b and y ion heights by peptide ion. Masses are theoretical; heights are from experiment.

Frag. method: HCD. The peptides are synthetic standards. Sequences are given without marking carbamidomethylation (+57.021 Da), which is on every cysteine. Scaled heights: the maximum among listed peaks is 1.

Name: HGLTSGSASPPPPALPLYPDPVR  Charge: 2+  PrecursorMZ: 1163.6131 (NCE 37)
x 371.240 | rel 1.00 | annotation y3
x 1528.852 | rel 0.57 | annotation y14
x 195.088 | rel 0.32 | annotation b2
x 1431.799 | rel 0.27 | annotation y13
x 956.520 | rel 0.21 | annotation y8
x 175.119 | rel 0.20 | annotation y1
x 1334.747 | rel 0.19 | annotation y12
x 798.374 | rel 0.16 | annotation b9
x 308.172 | rel 0.15 | annotation b3
x 1237.694 | rel 0.15 | annotation y11
x 640.305 | rel 0.09 | annotation b7
x 711.342 | rel 0.09 | annotation b8
x 667.877 | rel 0.09 | annotation y12++
x 409.219 | rel 0.07 | annotation b4

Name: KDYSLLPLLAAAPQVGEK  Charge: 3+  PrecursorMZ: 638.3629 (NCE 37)
x 657.357 | rel 1.00 | annotation y6
x 720.393 | rel 0.79 | annotation b6
x 930.529 | rel 0.51 | annotation b8
x 432.245 | rel 0.34 | annotation y4
x 799.431 | rel 0.30 | annotation y8
x 870.468 | rel 0.27 | annotation y9
x 728.394 | rel 0.26 | annotation y7
x 409.226 | rel 0.19 | annotation b7++
x 607.309 | rel 0.18 | annotation b5
x 333.177 | rel 0.17 | annotation y3
x 329.182 | rel 0.16 | annotation y6++
x 983.552 | rel 0.10 | annotation y10
x 817.445 | rel 0.09 | annotation b7
x 1043.614 | rel 0.08 | annotation b9
x 147.113 | rel 0.07 | annotation y1
x 522.310 | rel 0.06 | annotation b9++
x 560.304 | rel 0.06 | annotation y5
x 244.129 | rel 0.06 | annotation b2
x 465.768 | rel 0.05 | annotation b8++
x 494.225 | rel 0.04 | annotation b4
x 407.193 | rel 0.03 | annotation b3
x 360.700 | rel 0.03 | annotation b6++
x 364.701 | rel 0.03 | annotation y7++
x 1114.651 | rel 0.03 | annotation b10
x 276.155 | rel 0.02 | annotation y2
x 557.829 | rel 0.02 | annotation b10++
x 1096.636 | rel 0.02 | annotation y11
x 492.280 | rel 0.01 | annotation y10++
x 400.219 | rel 0.01 | annotation y8++
x 1193.689 | rel 0.01 | annotation y12
x 1185.688 | rel 0.01 | annotation b11
x 548.822 | rel 0.01 | annotation y11++

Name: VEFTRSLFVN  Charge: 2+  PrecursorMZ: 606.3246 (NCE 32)
x 980.520 | rel 1.00 | annotation b8
x 833.452 | rel 0.50 | annotation b7
x 983.531 | rel 0.42 | annotation y8
x 229.118 | rel 0.35 | annotation b2
x 133.061 | rel 0.21 | annotation y1
x 1079.588 | rel 0.16 | annotation b9
x 720.367 | rel 0.10 | annotation b6
x 232.129 | rel 0.10 | annotation y2
x 836.462 | rel 0.07 | annotation y7
x 1112.573 | rel 0.07 | annotation y9
x 633.336 | rel 0.06 | annotation b5
x 735.415 | rel 0.03 | annotation y6
x 417.229 | rel 0.02 | annotation b7++
x 490.764 | rel 0.02 | annotation b8++
x 360.687 | rel 0.02 | annotation b6++
x 379.198 | rel 0.02 | annotation y3

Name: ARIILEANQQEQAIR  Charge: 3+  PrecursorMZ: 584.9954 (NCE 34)
x 696.440 | rel 1.00 | annotation b6
x 616.341 | rel 0.88 | annotation y5
x 744.400 | rel 0.63 | annotation y6
x 567.398 | rel 0.60 | annotation b5
x 175.119 | rel 0.58 | annotation y1
x 454.314 | rel 0.56 | annotation b4
x 487.299 | rel 0.56 | annotation y4
x 767.477 | rel 0.49 | annotation b7
x 359.240 | rel 0.37 | annotation y3
x 881.520 | rel 0.34 | annotation b8
x 288.203 | rel 0.22 | annotation y2
x 872.458 | rel 0.18 | annotation y7
x 341.230 | rel 0.11 | annotation b3
x 505.293 | rel 0.09 | annotation b9++
x 1009.579 | rel 0.09 | annotation b9
x 228.146 | rel 0.08 | annotation b2
x 986.501 | rel 0.07 | annotation y8
x 348.724 | rel 0.04 | annotation b6++
x 1057.538 | rel 0.03 | annotation y9
x 441.264 | rel 0.03 | annotation b8++
x 384.242 | rel 0.03 | annotation b7++
x 284.202 | rel 0.03 | annotation b5++
x 633.844 | rel 0.03 | annotation b11++
x 569.322 | rel 0.02 | annotation b10++
x 1137.637 | rel 0.02 | annotation b10
x 1266.680 | rel 0.02 | annotation b11

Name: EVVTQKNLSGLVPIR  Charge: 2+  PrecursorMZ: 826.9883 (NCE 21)
x 385.256 | rel 1.00 | annotation y3
x 712.933 | rel 0.54 | annotation y13++
x 1268.721 | rel 0.45 | annotation b12
x 663.399 | rel 0.38 | annotation y12++
x 968.589 | rel 0.34 | annotation y9
x 741.462 | rel 0.27 | annotation y7
x 1096.684 | rel 0.26 | annotation y10
x 762.467 | rel 0.17 | annotation y14++
x 328.187 | rel 0.17 | annotation b3
x 912.515 | rel 0.16 | annotation b8
x 854.546 | rel 0.15 | annotation y8
x 175.119 | rel 0.09 | annotation y1
x 654.430 | rel 0.08 | annotation y6
x 229.118 | rel 0.08 | annotation b2
x 557.293 | rel 0.07 | annotation b5
x 685.388 | rel 0.07 | annotation b6
x 484.324 | rel 0.07 | annotation y4
x 1325.790 | rel 0.06 | annotation y12

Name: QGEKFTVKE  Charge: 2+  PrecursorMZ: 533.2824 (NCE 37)
x 276.155 | rel 1.00 | annotation y2
x 148.060 | rel 0.55 | annotation y1
x 790.409 | rel 0.15 | annotation b7
x 691.341 | rel 0.14 | annotation b6
x 375.224 | rel 0.14 | annotation y3
x 623.340 | rel 0.14 | annotation y5
x 476.271 | rel 0.11 | annotation y4
x 315.130 | rel 0.08 | annotation b3
x 459.756 | rel 0.08 | annotation b8++
x 937.499 | rel 0.08 | annotation y8
x 186.087 | rel 0.08 | annotation b2
x 443.225 | rel 0.07 | annotation b4
x 751.435 | rel 0.05 | annotation y6
x 469.253 | rel 0.04 | annotation y8++

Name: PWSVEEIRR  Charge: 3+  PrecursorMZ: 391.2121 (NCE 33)
x 537.788 | rel 1.00 | annotation y8++
x 444.749 | rel 0.85 | annotation y7++
x 175.119 | rel 0.22 | annotation y1
x 222.656 | rel 0.15 | annotation y3++
x 401.233 | rel 0.09 | annotation y6++
x 287.177 | rel 0.07 | annotation y4++
x 888.490 | rel 0.06 | annotation y7
x 702.389 | rel 0.06 | annotation y5
x 284.139 | rel 0.06 | annotation b2
x 351.698 | rel 0.04 | annotation y5++
x 444.304 | rel 0.04 | annotation y3
x 573.347 | rel 0.03 | annotation y4
x 801.458 | rel 0.02 | annotation y6
x 371.171 | rel 0.02 | annotation b3
x 331.220 | rel 0.02 | annotation y2

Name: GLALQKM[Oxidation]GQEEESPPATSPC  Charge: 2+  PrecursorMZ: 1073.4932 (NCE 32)
x 276.101 | rel 1.00 | annotation y2
x 729.324 | rel 0.65 | annotation y7
x 363.133 | rel 0.21 | annotation y3
x 1417.663 | rel 0.14 | annotation b13
x 179.048 | rel 0.13 | annotation y1
x 242.150 | rel 0.08 | annotation b3
x 632.271 | rel 0.08 | annotation y6
x 816.356 | rel 0.05 | annotation y8
x 1330.631 | rel 0.04 | annotation b12
x 758.423 | rel 0.03 | annotation b7
x 943.503 | rel 0.03 | annotation b9
x 1072.546 | rel 0.03 | annotation b10
x 355.234 | rel 0.03 | annotation b4
x 1201.588 | rel 0.03 | annotation b11
x 483.293 | rel 0.02 | annotation b5
x 171.113 | rel 0.02 | annotation b2
x 757.861 | rel 0.01 | annotation b14++
x 464.181 | rel 0.01 | annotation y4
x 611.388 | rel 0.01 | annotation b6
x 892.430 | rel 0.01 | annotation b17++
x 709.335 | rel 0.01 | annotation b13++
x 806.388 | rel 0.01 | annotation b15++
x 815.444 | rel 0.01 | annotation b8
x 1514.716 | rel 0.01 | annotation b14
x 1682.805 | rel 0.01 | annotation b16
x 1870.885 | rel 0.01 | annotation b18

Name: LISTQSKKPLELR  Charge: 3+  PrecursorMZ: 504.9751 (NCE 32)
x 643.875 | rel 1.00 | annotation y11++
x 627.382 | rel 0.44 | annotation y5
x 175.119 | rel 0.29 | annotation y1
x 700.417 | rel 0.25 | annotation y12++
x 288.203 | rel 0.18 | annotation y2
x 755.477 | rel 0.15 | annotation y6
x 227.175 | rel 0.12 | annotation b2
x 600.359 | rel 0.09 | annotation y10++
x 970.604 | rel 0.09 | annotation y8
x 549.835 | rel 0.06 | annotation y9++
x 883.572 | rel 0.06 | annotation y7
x 485.806 | rel 0.05 | annotation y8++
x 314.195 | rel 0.04 | annotation y5++
x 417.246 | rel 0.02 | annotation y3

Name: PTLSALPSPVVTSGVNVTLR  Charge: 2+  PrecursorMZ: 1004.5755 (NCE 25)
x 1425.806 | rel 1.00 | annotation y14
x 583.345 | rel 0.37 | annotation b6
x 470.261 | rel 0.14 | annotation b5
x 1241.721 | rel 0.09 | annotation y12
x 1538.890 | rel 0.08 | annotation y15
x 713.407 | rel 0.06 | annotation y14++
x 769.949 | rel 0.05 | annotation y15++
x 946.532 | rel 0.04 | annotation y9
x 1328.753 | rel 0.03 | annotation y13
x 767.430 | rel 0.03 | annotation b8
x 312.192 | rel 0.03 | annotation b3
x 399.224 | rel 0.03 | annotation b4
x 1045.600 | rel 0.03 | annotation y10
x 1609.927 | rel 0.02 | annotation y16
x 1696.959 | rel 0.02 | annotation y17
x 905.525 | rel 0.02 | annotation y18++
x 680.398 | rel 0.02 | annotation b7
x 1062.619 | rel 0.02 | annotation b11
x 845.484 | rel 0.01 | annotation y8
x 621.364 | rel 0.01 | annotation y12++
x 389.251 | rel 0.01 | annotation y3
x 963.551 | rel 0.01 | annotation b10
x 602.362 | rel 0.01 | annotation y5
x 199.108 | rel 0.01 | annotation b2
x 758.452 | rel 0.01 | annotation y7
x 175.119 | rel 0.01 | annotation y1
x 848.983 | rel 0.01 | annotation y17++
x 1163.667 | rel 0.01 | annotation b12
x 1619.900 | rel 0.01 | annotation b17
x 1250.699 | rel 0.01 | annotation b13
x 1406.789 | rel 0.01 | annotation b15
x 664.880 | rel 0.01 | annotation y13++

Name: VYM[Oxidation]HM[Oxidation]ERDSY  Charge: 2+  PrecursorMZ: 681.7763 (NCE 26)
x 550.710 | rel 1.00 | annotation y8++
x 632.242 | rel 0.87 | annotation y9++
x 591.239 | rel 0.72 | annotation b9++
x 953.378 | rel 0.69 | annotation y7
x 547.723 | rel 0.47 | annotation b8++
x 1100.414 | rel 0.34 | annotation y8
x 816.319 | rel 0.32 | annotation y6
x 410.174 | rel 0.31 | annotation b3
x 263.139 | rel 0.26 | annotation b2
x 669.284 | rel 0.26 | annotation y5
x 477.193 | rel 0.20 | annotation y7++
x 547.233 | rel 0.15 | annotation b4
x 540.241 | rel 0.14 | annotation y4
x 694.269 | rel 0.14 | annotation b5
x 490.210 | rel 0.13 | annotation b7++
x 1263.477 | rel 0.08 | annotation y9
x 823.311 | rel 0.06 | annotation b6
x 269.113 | rel 0.05 | annotation y2